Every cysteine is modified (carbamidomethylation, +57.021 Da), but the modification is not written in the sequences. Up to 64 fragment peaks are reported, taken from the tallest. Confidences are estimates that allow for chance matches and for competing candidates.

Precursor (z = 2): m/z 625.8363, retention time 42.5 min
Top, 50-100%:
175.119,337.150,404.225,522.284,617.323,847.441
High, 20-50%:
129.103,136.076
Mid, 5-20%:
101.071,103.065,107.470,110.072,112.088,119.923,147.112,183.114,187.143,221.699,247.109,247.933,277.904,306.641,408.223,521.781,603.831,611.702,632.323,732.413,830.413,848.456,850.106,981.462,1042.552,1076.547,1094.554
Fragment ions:
ion	m/z
y1+	175.119
y3+	404.225
y5+	632.323
y7+	981.462
y8+	1094.554
b5+	732.413
b6+	847.441
b8+	1076.547
b6-NH3+	830.413
precursor-NH3++	617.323
imm Q	101.071
imm R-NH3	112.088
imm Y	136.076
Assignment: RLYWIDTQR [99%]
Calculated monoisotopic mass: 1249.6568 Da | Error: +1.0 ppm | Intensity explained: 54% | Protein: Low-density lipoprotein receptor-related protein 2 (LRP2, P98164) | Location: 3240-3248 | Taxon: Homo sapiens

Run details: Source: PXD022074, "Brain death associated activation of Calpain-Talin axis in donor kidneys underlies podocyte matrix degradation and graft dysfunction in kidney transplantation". The biological source of the sample is Homo sapiens. Digest: trypsin. Instrument: Q Exactive HF.